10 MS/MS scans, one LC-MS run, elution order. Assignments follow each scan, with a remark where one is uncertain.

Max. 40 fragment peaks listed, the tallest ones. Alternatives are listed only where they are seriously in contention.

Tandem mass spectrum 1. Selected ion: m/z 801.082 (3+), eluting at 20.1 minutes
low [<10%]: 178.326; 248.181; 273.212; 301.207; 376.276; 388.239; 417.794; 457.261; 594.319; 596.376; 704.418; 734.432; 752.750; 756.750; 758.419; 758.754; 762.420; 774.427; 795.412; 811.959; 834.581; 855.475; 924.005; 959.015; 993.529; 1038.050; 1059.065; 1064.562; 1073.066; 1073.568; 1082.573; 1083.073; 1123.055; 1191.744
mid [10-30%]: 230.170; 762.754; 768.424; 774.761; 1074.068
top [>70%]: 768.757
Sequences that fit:
* (tmt)-ASS(ph)HSSQSQGGGSVTK(tmt)K(tmt) picked at isotope +1 (confidence 0.35)
* (tmt)-ASSHSS(ph)QSQ(deam)GGGSVTK(tmt)K(tmt) (confidence 0.10)
* (tmt)-ASSHS(ph)SQSQGGGSVTK(tmt)K(tmt) picked at isotope +1 (confidence 0.10)
* (tmt)-ASSHSS(ph)QSQGGGSVTK(tmt)K(tmt) picked at isotope +1 (confidence 0.05)
Precursor neutral mass: 2400.224 Da (M+1 peak)
Fragment assignments (first sequence):
230.170 → intact tag
457.261 → b3-H3PO4
376.276 → y1
596.376 → y8++
301.207 → b1
834.581 → y3
1191.744 → y8
594.319 → b4-H3PO4
273.212 → a1
388.239 → b2
417.794 → y3++

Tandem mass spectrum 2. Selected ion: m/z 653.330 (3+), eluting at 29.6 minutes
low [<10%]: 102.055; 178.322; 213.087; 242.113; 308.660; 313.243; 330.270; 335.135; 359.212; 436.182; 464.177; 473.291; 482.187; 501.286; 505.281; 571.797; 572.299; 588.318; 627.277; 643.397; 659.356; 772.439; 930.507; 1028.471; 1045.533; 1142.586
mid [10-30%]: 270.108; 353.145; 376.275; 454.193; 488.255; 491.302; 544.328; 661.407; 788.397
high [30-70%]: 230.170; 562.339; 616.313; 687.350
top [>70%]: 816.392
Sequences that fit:
* (tmt)-EEQAEPDGT(-h2o)EVADK(tmt) (confidence 0.45)
* (tmt)-EEQAEPDGTE(-h2o)VADK(tmt) (confidence 0.40)
Too few site-determining ions to place the modification firmly.
Precursor neutral mass: 1956.968 Da
Fragment assignments (first sequence):
816.392 → b5
562.339 → y3
687.350 → b4
230.170 → intact tag
616.313 → b3
376.275 → y1
491.302 → y2
661.407 → y4
788.397 → a5
544.328 → y3-H2O
488.255 → b2
353.145 → internal-PDGT(-h2o)
270.108 → internal-PDG
213.087 → internal-PD
659.356 → a4
1028.471 → b7
482.187 → internal-PDGT(-h2o)E
1142.586 → y9
772.439 → y5-H2O
102.055 → imm E
930.507 → y7
359.212 → b1
572.299 → y9++ M+1
571.797 → y9++
473.291 → y2-H2O
643.397 → y4-H2O
588.318 → a3
1045.533 → y8

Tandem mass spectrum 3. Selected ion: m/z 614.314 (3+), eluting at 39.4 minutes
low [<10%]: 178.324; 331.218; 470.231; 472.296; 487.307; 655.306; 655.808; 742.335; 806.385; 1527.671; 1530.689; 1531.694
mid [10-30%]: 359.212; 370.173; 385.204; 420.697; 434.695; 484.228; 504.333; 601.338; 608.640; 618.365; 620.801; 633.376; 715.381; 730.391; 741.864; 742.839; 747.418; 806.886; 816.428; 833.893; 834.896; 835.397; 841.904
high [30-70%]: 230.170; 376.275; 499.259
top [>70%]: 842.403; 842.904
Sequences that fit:
* (tmt)-ELENEVENEQK(tmt), carrying a sodium ion in place of a proton (+21.982 Da) at an undetermined site (confidence 0.90)
Precursor neutral mass: 1839.920 Da
Fragment assignments:
230.170 → intact tag
499.259 → y6++
376.275 → y1
504.333 → y2
608.640 → precursor-NH3+++
601.338 → b3
359.212 → b1
715.381 → b4
741.864 → y10++
730.391 → y4-NH3
747.418 → y4
633.376 → y3
620.801 → y8++
472.296 → b2
331.218 → a1
487.307 → y2-NH3

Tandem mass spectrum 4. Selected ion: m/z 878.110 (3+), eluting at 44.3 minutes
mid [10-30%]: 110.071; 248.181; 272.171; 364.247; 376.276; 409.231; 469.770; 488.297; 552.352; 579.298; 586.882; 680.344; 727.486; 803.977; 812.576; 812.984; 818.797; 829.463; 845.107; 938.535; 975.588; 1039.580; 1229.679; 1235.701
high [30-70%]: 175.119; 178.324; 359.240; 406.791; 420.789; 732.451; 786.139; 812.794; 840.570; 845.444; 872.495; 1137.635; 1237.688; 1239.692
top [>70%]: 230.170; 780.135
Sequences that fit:
* (tmt)-AK(tmt)S(ph)LPPS(ph)PVTHS(ph)PLLHPR (confidence 0.85)
* (tmt)-AK(tmt)S(ph)LPPS(ph)PVT(ph)HSPLLHPR (confidence 0.05)
Too few site-determining ions to place the modification firmly.
Taxon: Mus musculus | Precursor neutral mass: 2631.308 Da
Fragment assignments (first sequence):
230.170 → intact tag
732.451 → y6
420.789 → b4-H3PO4++
845.444 → precursor-H3PO4+++
175.119 → y1
840.570 → b4-H3PO4
272.171 → y2
364.247 → b3-H3PO4++
727.486 → b3-H3PO4
110.071 → imm H
409.231 → y3
1235.701 → y11-H3PO4
1039.580 → y9-H3PO4

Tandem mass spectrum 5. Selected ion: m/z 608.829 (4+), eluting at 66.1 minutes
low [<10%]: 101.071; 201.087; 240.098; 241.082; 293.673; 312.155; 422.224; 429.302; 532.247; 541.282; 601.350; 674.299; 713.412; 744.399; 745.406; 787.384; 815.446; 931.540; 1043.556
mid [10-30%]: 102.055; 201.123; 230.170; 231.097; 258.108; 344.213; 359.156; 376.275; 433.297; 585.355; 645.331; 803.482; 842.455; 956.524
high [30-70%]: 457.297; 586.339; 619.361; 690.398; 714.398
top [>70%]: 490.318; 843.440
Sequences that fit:
* (tmt)-NLQ(deam)QEISDLTEQIAEGGK(tmt) (confidence 0.85)
* (tmt)-NLQQ(deam)EISDLTEQIAEGGK(tmt) (confidence 0.15)
Too few site-determining ions to place the modification firmly.
Precursor neutral mass: 2431.287 Da
Fragment assignments (first sequence):
490.318 → y3
843.440 → b5
690.398 → y5
619.361 → y4
586.339 → b3
714.398 → b4
457.297 → b2
433.297 → y2
803.482 → y6
376.275 → y1
102.055 → imm E
956.524 → b6
258.108 → internal-Q(deam)Q
230.170 → intact tag
344.213 → b1
231.097 → internal-TE
359.156 → internal-TEQ
201.123 → internal-IS
815.446 → a5
601.350 → y4-H2O
101.071 → imm Q
201.087 → internal-AE
1043.556 → b7
931.540 → y7
429.302 → a2

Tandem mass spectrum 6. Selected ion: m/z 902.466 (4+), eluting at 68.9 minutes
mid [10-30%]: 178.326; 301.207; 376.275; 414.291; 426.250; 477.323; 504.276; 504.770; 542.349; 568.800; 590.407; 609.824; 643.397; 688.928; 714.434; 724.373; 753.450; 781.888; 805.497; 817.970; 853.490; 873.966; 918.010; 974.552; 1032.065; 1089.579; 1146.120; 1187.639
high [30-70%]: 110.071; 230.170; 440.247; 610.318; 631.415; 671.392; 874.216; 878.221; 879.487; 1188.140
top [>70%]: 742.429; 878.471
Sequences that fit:
* (tmt)-ALQEAHQQT(ph)LDDLQ(deam)AEEDK(tmt)VNTLTK(tmt) (confidence 0.65)
* (tmt)-ALQEAHQQ(deam)T(ph)LDDLQAEEDK(tmt)VNTLTK(tmt) (confidence 0.15)
* (tmt)-ALQEAHQ(deam)QT(ph)LDDLQAEEDK(tmt)VNTLTK(tmt) (confidence 0.10)
Precursor neutral mass: 3605.835 Da
Fragment assignments (first sequence):
742.429 → b5
671.392 → b4
230.170 → intact tag
110.071 → imm H
631.415 → y7++
1188.140 → y17-H3PO4++ M+1
440.247 → b6++
879.487 → b6
853.490 → y11++
1089.579 → y15++
974.552 → y13++
376.275 → y1
542.349 → b3
805.497 → y5
1146.120 → y16++
477.323 → y2
918.010 → y12++
1032.065 → y14++
504.276 → b7++
1187.639 → y17-H3PO4++
609.824 → b9-H3PO4++
753.450 → y9++
590.407 → y3
414.291 → b2
688.928 → y8++
301.207 → b1
643.397 → a4
714.434 → a5
817.970 → y10++

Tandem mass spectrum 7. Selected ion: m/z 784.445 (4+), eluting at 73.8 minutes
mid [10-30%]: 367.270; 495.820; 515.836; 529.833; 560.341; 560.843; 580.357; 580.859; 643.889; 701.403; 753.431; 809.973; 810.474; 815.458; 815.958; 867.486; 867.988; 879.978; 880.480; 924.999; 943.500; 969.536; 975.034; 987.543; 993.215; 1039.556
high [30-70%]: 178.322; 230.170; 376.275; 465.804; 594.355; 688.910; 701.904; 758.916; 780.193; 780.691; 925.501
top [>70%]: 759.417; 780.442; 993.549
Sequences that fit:
* (tmt)-TK(tmt)LEQQ(deam)VDDLEGSLEQEK(tmt)K(tmt) (confidence 0.95)
* (tmt)-TK(tmt)LEQ(deam)QVDDLEGSLEQEK(tmt)K(tmt) (confidence 0.05)
Too few site-determining ions to place the modification firmly.
Precursor neutral mass: 3133.751 Da
Fragment assignments (first sequence):
780.442 → precursor-NH3++++ M+1
759.417 → b9++ M+1
230.170 → intact tag
758.916 → b9++
594.355 → b6++
780.691 → precursor-NH3++++ M+2
925.501 → y12++ M+1
780.193 → precursor-NH3++++
688.910 → y8++
465.804 → b4++
701.904 → b8++ M+1
376.275 → y1
867.988 → y11++ M+1
701.403 → b8++
810.474 → y10++ M+1
753.431 → y9++
815.958 → b10++ M+1
529.833 → b5++
924.999 → y12++
809.973 → y10++
643.889 → b7++
880.480 → b11++ M+1
867.486 → y11++
879.978 → b11++
815.458 → b10++
367.270 → y2++
943.500 → b13-NH3++
495.820 → y4++
560.843 → y5++ M+1
560.341 → y5++

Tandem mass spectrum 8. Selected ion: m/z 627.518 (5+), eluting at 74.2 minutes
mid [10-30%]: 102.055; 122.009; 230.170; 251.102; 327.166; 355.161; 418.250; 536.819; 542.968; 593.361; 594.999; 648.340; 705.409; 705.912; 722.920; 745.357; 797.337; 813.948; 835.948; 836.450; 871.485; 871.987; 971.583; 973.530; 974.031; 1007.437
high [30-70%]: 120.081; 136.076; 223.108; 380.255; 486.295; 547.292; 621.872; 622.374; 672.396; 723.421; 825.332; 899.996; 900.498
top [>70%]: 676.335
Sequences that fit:
* (tmt)-STEEC(mmts)LSYFGVS(-h2o)ETTGLTPDQVK(tmt)R (confidence 0.70)
* (tmt)-STEEC(mmts)LSYFGVSE(-h2o)TTGLTPDQVK(tmt)R (confidence 0.15)
Too few site-determining ions to place the modification firmly.
Taxon: Mus musculus | Precursor neutral mass: 3132.554 Da
Fragment assignments (first sequence):
676.335 → b4
825.332 → b5
900.498 → y15++ M+1
622.374 → y9++ M+1
547.292 → b3
136.076 → imm Y
621.872 → y9++
486.295 → y6++
380.255 → y4++
223.108 → internal-SY-CO
120.081 → imm F
723.421 → y11++ M+1
672.396 → y10++
899.996 → y15++
536.819 → y7++
722.920 → y11++
974.031 → y16++ M+1
230.170 → intact tag
871.987 → y14++ M+1
971.583 → y6
251.102 → internal-SY
648.340 → a4
1007.437 → b7-H2O
102.055 → imm E
973.530 → y16++
355.161 → internal-GVS(-h2o)E
418.250 → b2
593.361 → y8++
797.337 → a5
871.485 → y14++

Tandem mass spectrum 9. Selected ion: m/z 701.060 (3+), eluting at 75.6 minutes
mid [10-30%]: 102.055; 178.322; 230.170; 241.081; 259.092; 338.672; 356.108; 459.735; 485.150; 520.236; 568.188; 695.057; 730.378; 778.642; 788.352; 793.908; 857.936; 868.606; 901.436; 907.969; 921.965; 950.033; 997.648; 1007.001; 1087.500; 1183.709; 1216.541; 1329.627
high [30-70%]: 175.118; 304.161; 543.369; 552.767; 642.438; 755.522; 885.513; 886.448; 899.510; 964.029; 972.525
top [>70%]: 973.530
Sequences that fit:
* (tmt)-K(lac)LVILEGELERSEER (confidence 0.75)
Precursor neutral mass: 2100.158 Da
Fragment assignments:
899.510 → b13++
642.438 → b3
304.161 → y2
543.369 → b2
755.522 → b4
552.767 → y9++
175.118 → y1
964.029 → b14++
1087.500 → y9-NH3
1216.541 → y10-NH3
338.672 → y5++
230.170 → intact tag
695.057 → precursor-H2O+++
1329.627 → y11-NH3
997.648 → b6
868.606 → b5
459.735 → y7++
730.378 → y12++
102.055 → imm E
259.092 → internal-EE
241.081 → internal-EE-H2O
788.352 → y6-NH3
520.236 → y4
901.436 → y7-NH3
1183.709 → b8

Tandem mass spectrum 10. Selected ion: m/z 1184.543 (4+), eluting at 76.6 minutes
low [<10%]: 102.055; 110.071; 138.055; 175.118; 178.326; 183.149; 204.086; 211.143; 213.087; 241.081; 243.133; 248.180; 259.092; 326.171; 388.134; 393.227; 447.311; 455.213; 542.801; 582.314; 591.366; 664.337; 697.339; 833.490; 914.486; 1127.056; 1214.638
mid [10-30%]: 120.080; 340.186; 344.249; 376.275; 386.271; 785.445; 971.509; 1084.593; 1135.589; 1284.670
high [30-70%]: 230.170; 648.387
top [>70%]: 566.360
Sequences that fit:
* (tmt)-RPT(ph)PPAS(ph)GNEM(ox)TNFAFELDPLELEEEEAELGEHGGSAK(tmt) picked at isotope +2 (confidence 0.45)
* (tmt)-RPT(ph)PPASGNEM(ox)T(ph)NFAFELDPLELEEEEAELGEHGGSAK(tmt) picked at isotope +2 (confidence 0.35)
Too few site-determining ions to place the modification firmly.
Precursor neutral mass: 4734.143 Da (M+2 peak)
Fragment assignments (first sequence):
566.360 → b3-H3PO4
230.170 → intact tag
648.387 → y5
971.509 → y8
785.445 → y6
376.275 → y1
386.271 → b1
340.186 → internal-PLE
1084.593 → y9
120.080 → imm F
1284.670 → y11
591.366 → y4
1127.056 → y19++
259.092 → internal-EE
110.071 → imm H
393.227 → y6++
455.213 → internal-ELDP
664.337 → b3
388.134 → internal-EEE
542.801 → y9++
241.081 → internal-EE-H2O
582.314 → internal-PLELE
914.486 → y7
211.143 → internal-PL
102.055 → imm E
183.149 → internal-PL-CO
243.133 → internal-EL
447.311 → y2
213.087 → internal-DP
326.171 → internal-LDP

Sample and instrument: The sample material stems from Mus musculus. Sample details: strain: C57BL/6J; material: quadriceps muscle; extract: TiO2 phosphopeptide enrichment (acetyl-lysine flow-through); sex: female; mixed groups: young, aged, aged + Corylin, pooled reference. The digest was prepared with trypsin. Acquisition instrument: Orbitrap Fusion Lumos.